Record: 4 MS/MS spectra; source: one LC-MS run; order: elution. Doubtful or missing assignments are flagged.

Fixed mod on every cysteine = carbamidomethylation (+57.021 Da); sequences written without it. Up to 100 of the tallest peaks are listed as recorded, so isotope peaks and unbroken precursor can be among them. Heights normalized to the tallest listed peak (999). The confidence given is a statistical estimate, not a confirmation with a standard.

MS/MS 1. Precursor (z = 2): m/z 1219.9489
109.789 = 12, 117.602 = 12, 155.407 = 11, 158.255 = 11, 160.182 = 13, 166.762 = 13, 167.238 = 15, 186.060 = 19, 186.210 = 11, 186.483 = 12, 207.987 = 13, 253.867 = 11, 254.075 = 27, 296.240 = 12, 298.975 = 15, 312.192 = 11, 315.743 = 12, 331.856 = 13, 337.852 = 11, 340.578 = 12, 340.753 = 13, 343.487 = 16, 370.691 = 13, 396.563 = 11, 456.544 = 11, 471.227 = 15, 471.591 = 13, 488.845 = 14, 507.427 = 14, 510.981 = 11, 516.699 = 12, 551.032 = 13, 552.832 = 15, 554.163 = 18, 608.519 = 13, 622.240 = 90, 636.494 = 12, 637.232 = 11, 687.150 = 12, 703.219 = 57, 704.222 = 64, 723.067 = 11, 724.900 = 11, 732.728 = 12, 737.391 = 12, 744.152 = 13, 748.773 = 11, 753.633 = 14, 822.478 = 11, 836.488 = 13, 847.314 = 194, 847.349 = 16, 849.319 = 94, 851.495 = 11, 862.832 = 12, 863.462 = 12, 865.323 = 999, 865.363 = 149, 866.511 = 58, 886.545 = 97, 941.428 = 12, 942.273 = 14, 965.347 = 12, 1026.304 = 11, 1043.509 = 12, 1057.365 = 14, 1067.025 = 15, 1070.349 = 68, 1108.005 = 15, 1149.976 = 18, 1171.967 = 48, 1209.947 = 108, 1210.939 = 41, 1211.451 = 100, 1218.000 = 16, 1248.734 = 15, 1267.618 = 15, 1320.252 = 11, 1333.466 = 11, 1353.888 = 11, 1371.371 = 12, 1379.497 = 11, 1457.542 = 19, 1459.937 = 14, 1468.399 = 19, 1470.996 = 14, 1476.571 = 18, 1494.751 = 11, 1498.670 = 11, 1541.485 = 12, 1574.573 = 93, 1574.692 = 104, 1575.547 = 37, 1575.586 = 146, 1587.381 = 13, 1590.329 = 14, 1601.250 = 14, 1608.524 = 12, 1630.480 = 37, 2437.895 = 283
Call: no peptide assigned

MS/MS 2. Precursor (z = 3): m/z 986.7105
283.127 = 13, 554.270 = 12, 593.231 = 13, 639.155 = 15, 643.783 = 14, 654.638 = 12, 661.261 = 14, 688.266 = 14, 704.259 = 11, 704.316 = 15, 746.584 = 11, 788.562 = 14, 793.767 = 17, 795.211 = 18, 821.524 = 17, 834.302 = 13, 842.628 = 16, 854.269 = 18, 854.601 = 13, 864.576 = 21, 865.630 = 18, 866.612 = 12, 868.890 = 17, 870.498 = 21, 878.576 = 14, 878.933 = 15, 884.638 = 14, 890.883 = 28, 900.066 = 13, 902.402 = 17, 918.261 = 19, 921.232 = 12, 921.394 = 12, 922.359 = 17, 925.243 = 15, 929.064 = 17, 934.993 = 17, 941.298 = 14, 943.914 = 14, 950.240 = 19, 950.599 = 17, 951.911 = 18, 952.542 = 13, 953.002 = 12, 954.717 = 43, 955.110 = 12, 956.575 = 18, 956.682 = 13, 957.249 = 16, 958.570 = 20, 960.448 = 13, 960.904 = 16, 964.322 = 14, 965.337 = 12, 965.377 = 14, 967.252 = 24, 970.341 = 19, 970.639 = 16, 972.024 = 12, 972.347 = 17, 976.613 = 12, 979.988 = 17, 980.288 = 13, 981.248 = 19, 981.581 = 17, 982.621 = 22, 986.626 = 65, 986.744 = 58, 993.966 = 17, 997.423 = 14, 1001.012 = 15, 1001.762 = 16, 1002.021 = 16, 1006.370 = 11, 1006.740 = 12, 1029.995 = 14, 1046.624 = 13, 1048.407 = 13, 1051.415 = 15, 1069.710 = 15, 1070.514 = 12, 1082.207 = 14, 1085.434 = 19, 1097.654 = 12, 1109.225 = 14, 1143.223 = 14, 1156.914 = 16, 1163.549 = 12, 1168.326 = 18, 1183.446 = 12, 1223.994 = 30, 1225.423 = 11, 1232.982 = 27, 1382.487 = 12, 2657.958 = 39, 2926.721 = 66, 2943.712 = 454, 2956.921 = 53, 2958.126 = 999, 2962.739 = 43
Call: unassigned

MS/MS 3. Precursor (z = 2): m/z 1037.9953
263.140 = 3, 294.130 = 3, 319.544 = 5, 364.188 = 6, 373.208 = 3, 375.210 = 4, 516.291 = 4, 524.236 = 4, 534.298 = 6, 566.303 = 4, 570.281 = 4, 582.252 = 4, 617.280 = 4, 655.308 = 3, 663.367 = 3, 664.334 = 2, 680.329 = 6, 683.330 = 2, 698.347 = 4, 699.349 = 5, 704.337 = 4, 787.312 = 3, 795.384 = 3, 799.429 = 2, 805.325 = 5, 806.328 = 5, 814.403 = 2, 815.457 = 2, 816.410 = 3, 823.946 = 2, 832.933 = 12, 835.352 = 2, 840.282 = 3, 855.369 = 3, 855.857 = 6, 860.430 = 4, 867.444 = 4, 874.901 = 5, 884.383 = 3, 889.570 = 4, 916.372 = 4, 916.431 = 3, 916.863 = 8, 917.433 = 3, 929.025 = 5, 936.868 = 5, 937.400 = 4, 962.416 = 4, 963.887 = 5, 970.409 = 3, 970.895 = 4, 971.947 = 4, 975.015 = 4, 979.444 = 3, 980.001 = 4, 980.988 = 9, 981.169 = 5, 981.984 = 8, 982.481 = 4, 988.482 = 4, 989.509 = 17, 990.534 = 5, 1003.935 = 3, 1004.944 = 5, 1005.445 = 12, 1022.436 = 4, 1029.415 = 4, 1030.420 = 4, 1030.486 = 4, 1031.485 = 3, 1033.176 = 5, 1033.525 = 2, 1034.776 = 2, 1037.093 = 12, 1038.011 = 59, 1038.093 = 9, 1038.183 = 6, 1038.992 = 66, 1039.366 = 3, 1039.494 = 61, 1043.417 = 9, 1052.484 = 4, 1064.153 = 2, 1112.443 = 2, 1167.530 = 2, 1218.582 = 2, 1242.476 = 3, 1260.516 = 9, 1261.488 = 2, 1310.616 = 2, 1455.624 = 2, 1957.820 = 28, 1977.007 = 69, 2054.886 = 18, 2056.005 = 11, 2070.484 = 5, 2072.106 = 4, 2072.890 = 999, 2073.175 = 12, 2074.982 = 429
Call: not identified

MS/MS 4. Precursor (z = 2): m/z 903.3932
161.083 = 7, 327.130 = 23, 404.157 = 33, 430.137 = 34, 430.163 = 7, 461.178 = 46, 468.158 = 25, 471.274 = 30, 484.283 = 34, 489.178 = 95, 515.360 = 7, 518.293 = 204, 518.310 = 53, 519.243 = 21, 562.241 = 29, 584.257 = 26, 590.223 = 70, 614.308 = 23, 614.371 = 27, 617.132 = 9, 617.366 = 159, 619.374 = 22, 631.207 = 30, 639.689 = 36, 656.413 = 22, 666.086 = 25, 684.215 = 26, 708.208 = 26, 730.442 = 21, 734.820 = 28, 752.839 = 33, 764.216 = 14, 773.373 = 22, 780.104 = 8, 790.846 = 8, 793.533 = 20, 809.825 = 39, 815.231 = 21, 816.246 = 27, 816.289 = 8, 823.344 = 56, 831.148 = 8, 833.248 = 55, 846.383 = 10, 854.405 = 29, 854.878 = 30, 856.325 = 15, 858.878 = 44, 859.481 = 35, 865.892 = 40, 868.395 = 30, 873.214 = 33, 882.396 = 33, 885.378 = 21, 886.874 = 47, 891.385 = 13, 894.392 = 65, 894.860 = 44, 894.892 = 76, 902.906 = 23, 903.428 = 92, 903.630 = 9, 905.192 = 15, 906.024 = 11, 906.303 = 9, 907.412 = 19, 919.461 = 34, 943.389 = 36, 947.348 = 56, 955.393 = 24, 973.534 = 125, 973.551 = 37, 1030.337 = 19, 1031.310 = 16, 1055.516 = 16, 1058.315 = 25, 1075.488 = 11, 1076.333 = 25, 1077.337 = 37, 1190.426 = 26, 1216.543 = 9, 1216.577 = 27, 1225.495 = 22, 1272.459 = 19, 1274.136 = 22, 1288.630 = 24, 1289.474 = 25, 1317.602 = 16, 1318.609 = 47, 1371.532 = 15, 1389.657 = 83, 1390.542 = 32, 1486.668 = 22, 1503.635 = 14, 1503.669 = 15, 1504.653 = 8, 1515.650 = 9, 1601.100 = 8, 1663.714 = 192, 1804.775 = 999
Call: unknown

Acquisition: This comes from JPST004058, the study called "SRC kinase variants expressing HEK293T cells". organism=Homo sapiens. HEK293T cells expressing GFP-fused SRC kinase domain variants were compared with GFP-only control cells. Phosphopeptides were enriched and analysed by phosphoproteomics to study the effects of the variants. The sample: strain: HEK293T; material: cell lysate; extract: TiO2 phosphopeptide enrichment. Peptides were generated by digestion with trypsin.